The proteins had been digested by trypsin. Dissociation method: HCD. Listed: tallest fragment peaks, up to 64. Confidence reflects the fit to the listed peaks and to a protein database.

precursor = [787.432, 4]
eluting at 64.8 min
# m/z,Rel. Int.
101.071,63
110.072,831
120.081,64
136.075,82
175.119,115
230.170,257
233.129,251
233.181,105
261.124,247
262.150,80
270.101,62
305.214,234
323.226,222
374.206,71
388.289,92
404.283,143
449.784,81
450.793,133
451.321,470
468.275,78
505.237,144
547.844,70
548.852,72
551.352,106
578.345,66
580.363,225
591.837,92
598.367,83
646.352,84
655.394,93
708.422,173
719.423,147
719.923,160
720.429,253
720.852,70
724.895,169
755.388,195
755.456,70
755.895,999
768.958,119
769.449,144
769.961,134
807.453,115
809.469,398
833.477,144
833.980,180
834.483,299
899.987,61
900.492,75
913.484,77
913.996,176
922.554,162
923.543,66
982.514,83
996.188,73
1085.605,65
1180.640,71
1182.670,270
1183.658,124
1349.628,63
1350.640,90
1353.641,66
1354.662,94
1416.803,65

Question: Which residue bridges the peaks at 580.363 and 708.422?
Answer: The two peaks differ by 128.059; this matches glutamine (Q), residue mass 128.059.

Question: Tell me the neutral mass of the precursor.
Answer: (m/z − 1.00728) × 4 = 3145.699 Da.

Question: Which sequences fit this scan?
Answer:
  [TMTpro]-YK[TMTpro]PVTNQVEC[Carbamidomethyl]HPYLTQEK[TMTpro] (confident)

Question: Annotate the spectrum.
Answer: 110.072 = imm H, 451.321 = y1, 809.469 = y4, 834.483 = b9^2, 1182.670 = y7, 720.429 = b7^2, 305.214 = tag ion, 580.363 = y2, 708.422 = y3, 922.554 = y5, 769.961 = b8^2, 450.793 = b2^2, 591.837 = y7^2, 136.075 = imm Y, 468.275 = b1, 548.852 = b4^2, 374.206 = int PYL, 101.071 = imm Q

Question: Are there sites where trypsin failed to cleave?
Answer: None.

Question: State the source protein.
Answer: Aldo-keto reductase family 1 member B10 (AKR1B10, O60218, Homo sapiens), residues 178 to 195; number of other genes with the same peptide: 1.

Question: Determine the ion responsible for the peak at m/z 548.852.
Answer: Ion: b4^2. m/z: 548.852. Corresponds to the first 4 residues (YKPV), charge 2+.